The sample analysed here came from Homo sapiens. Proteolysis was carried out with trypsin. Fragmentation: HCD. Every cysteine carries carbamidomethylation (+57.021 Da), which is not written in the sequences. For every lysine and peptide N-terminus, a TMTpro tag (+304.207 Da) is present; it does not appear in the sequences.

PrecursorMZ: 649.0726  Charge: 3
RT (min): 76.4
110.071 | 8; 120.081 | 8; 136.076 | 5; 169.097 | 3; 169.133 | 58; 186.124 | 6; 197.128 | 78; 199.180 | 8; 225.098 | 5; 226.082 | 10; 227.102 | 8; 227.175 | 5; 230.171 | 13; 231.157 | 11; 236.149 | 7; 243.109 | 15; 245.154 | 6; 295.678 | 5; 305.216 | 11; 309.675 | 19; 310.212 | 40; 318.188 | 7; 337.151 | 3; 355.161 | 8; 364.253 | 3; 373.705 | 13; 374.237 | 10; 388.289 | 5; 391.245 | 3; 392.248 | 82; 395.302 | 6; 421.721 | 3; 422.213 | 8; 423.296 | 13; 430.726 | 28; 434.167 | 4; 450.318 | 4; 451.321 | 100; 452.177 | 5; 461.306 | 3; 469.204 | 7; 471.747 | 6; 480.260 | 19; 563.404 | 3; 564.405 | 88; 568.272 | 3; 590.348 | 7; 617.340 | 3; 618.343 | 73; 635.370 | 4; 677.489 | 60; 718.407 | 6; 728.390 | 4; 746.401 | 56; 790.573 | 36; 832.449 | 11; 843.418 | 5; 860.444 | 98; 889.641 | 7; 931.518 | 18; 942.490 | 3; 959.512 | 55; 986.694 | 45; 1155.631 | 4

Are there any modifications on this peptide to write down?
Modifications to report: none.

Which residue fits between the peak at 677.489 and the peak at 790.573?
Observed difference: 113.084. Matching residue: leucine or isoleucine (L/I). Residue mass: 113.084.

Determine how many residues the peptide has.
12 residues long.

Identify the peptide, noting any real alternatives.
- SPEQNVPVILLK 99%

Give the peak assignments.
169.133 [int VP-CO], 197.128 [int VP], 199.180 [int IL-CO], 227.102 [int PE], 227.175 [int IL], 243.109 [int QN], 305.216 [cleaved tag], 310.212 [int PVI], 337.151 [int PEQ-H2O], 355.161 [int PEQ], 364.253 [a1+], 392.248 [b1+], 423.296 [int PVIL], 451.321 [y1+], 461.306 [a2+], 469.204 [int PEQN], 564.405 [y2+], 568.272 [int PEQNV], 590.348 [a3+], 618.343 [b3+], 677.489 [y3+], 718.407 [a4+], 728.390 [b4-H2O+], 746.401 [b4+], 790.573 [y4+], 832.449 [a5+], 843.418 [b5-NH3+], 860.444 [b5+], 889.641 [y5+], 931.518 [a6+], 942.490 [b6-NH3+], 959.512 [b6+], 986.694 [y6+], 1155.631 [b8+]

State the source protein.
IQ calmodulin-binding motif-containing protein 1 (IQCB1, Q15051), residues 20 to 31.

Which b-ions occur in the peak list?
b1, b3, b4, b5, b6 and b8.

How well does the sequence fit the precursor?
The m/z calculates to 649.0708, so the error is +2.8 ppm.